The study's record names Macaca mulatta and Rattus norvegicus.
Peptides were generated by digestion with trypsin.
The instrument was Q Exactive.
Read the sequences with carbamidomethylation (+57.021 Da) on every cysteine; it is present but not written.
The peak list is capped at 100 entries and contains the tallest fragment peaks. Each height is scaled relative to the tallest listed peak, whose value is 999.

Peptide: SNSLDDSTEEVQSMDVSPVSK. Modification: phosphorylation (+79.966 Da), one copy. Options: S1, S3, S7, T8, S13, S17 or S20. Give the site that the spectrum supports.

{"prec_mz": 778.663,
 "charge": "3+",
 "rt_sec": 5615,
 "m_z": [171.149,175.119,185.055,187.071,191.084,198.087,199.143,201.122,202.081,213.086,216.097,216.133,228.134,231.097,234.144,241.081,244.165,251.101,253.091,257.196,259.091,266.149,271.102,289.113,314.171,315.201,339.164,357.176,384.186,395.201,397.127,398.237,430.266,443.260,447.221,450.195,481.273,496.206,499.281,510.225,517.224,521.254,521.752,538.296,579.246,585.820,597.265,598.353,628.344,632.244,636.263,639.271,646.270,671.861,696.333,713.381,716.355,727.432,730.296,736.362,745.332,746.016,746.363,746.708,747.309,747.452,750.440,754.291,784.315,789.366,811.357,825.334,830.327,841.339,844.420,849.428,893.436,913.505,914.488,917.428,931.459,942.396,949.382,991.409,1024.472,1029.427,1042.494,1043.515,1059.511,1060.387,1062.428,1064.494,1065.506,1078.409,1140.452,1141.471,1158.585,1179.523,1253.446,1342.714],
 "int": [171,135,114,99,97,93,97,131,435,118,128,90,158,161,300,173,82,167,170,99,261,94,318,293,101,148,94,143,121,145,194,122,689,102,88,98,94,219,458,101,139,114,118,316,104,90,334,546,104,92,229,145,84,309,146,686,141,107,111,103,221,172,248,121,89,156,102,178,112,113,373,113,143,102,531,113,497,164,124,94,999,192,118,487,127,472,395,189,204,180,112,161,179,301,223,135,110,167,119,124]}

Putting the modification on S17 matches y(2) at 234.144 and y(4) at 430.266; putting it on S20 does not. Compatible with y(5) at 597.265, y(7) at 811.357 and y(8) at 942.396: S17. Not compatible: S13. With the modification on S17 there is a fit to y(5) at 597.265, y(7) at 811.357 and y(9) at 1029.427; with it on T8 there is not. The peptide is SNSLDDSTEEVQSMDVS[+79.9663]PVSK, with the modification on S17.

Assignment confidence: 95%
Peak labels: 185.055 b(2)-NH3, 198.087 internal QS-H2O, 201.122 internal SL, 202.081 b(2), 213.086 internal TE-H2O, 216.097 internal QS, 216.133 y(2)-H2O, 228.134 internal VQ, 231.097 internal TE, 234.144 y(2), 241.081 internal EE-H2O, 259.091 internal EE, 271.102 b(3)-H2O, 289.113 b(3), 315.201 y(3)-H2O, 339.164 internal EVQ-H2O, 357.176 internal EVQ, 384.186 b(4)-H2O, 430.266 y(4), 499.281 y(5)-H3PO4, 517.224 b(5), 579.246 y(10)++, 597.265 y(5), 598.353 y(6)-H3PO4, 632.244 b(6), 696.333 y(6), 713.381 y(7)-H3PO4, 811.357 y(7), 844.420 y(8)-H3PO4, 931.459 y(9)-H3PO4, 942.396 y(8), 1029.427 y(9), 1059.511 y(10)-H3PO4, 1078.409 b(10), 1140.452 y(10)-NH3, 1158.585 y(11)-H3PO4